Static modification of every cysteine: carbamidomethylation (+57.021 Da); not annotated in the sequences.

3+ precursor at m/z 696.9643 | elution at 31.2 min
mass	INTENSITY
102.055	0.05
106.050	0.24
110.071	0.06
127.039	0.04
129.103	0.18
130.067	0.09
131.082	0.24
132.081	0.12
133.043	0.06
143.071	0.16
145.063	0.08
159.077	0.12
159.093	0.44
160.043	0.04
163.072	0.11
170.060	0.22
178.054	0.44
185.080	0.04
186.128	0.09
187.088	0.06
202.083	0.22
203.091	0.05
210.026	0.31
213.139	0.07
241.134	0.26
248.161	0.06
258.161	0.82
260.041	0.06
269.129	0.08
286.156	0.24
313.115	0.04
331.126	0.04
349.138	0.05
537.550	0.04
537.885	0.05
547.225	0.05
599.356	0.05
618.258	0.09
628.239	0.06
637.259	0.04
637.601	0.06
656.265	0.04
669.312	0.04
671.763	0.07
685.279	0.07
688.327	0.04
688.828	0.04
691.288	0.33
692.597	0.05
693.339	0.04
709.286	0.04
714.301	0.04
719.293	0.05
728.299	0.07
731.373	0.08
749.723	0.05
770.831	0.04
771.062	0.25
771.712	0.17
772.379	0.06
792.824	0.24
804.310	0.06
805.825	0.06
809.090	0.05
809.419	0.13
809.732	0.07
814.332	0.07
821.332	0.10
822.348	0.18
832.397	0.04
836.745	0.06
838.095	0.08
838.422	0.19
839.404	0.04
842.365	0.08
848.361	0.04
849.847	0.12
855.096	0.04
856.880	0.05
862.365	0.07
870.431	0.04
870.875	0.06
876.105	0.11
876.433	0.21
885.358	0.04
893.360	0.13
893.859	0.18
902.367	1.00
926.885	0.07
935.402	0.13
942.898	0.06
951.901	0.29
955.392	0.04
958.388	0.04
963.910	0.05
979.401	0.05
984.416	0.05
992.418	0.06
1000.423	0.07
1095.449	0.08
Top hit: WVCTERPCPGHCSLEGGS
Match confidence: 99%
Modifications: only the fixed ones
Chemical formula: C85H129N27O29S3
Mass error: +4.7 ppm
Protein match: Mucin-6 (MUC6, Q6W4X9)
Location: 386-403
Stretches of unproven order: T4-C8, P9-H11, C12-S13
Explained peaks: y16²⁺ = 902.367, a2 = 258.161, Imm-W = 159.093, p-NH3³⁺ = 691.288, y17²⁺ = 951.901, y1 = 106.050, b2 = 286.156, y3-H2O = 202.083, y15²⁺ = 822.348, y16-NH3²⁺ = 893.859, b15²⁺ = 935.402, y16-H2O²⁺ = 893.360, y2 = 163.072, y2-H2O = 145.063, b14-NH3²⁺ = 862.365, b15-NH3²⁺ = 926.885, y10 = 1000.423, b13²⁺ = 814.332, b17²⁺ = 992.418, Imm-H = 110.071, b14²⁺ = 870.875, b13-NH3²⁺ = 805.825, y17-H2O²⁺ = 942.898, Imm-C(cam) = 133.043, b16²⁺ = 963.910, Imm-E = 102.055, y4 = 349.138, y7 = 709.286, b16-NH3²⁺ = 955.392, y4-H2O = 331.126, y9-H2O = 885.358

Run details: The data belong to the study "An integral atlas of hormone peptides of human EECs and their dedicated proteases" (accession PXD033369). Sample organism: Homo sapiens. Sample conditions: genotype: wild type. The samples were not digested with a protease. Source instrument: Orbitrap Exploris 480.